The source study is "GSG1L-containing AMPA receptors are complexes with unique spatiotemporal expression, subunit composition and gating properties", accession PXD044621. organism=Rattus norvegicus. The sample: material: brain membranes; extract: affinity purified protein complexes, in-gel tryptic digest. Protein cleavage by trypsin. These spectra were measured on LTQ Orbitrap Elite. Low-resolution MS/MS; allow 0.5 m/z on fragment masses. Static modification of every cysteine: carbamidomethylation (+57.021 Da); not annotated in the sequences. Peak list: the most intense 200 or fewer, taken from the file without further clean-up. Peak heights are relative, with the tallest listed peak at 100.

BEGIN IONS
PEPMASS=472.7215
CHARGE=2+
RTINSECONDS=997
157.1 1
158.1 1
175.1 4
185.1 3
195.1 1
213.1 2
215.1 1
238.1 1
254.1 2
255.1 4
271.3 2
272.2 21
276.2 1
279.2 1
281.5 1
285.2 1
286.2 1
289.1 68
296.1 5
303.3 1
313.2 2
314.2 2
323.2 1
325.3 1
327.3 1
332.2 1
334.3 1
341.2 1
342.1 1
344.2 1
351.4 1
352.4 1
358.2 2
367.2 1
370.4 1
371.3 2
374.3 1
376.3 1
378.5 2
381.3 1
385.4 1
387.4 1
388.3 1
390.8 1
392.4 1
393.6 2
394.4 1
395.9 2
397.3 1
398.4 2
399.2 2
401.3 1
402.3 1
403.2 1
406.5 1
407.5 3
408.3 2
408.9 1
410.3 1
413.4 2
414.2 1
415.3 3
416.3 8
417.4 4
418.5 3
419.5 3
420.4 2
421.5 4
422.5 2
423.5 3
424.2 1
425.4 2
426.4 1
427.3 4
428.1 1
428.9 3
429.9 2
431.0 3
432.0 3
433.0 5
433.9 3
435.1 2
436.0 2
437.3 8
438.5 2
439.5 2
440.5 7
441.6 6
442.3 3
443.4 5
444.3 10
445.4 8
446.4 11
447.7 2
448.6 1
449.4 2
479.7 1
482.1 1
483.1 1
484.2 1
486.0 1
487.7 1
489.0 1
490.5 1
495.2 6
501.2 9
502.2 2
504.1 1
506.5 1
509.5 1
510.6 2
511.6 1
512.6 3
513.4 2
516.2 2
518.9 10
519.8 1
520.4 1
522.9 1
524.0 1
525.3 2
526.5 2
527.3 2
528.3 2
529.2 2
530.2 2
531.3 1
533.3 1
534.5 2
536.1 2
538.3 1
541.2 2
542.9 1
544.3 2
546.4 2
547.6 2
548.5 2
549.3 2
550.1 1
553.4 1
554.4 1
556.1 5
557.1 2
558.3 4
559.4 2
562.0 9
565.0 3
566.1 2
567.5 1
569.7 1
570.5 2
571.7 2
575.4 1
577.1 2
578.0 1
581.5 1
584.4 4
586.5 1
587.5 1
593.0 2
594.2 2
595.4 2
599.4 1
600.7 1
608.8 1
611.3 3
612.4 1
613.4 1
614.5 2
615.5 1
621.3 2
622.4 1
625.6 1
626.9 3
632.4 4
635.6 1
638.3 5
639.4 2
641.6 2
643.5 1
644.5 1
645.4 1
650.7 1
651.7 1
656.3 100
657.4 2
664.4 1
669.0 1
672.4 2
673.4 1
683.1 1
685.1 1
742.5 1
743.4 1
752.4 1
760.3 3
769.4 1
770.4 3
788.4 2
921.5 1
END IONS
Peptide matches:
1. [Formyl]-RQMPDNR (80%)
Neutral mass: 943.428 Da
What each peak is:
175.1,y1
289.1,y2
501.2,y4
632.4,y5
760.3,y6
185.1,b1
444.3,b3
656.3,b5
770.4,b6
272.2,y2-NH3
296.1,b2-NH3
638.3,b5-H2O
416.3,a3
502.2,y4 isotope
639.4,b5-H2O isotope
657.4,b5 isotope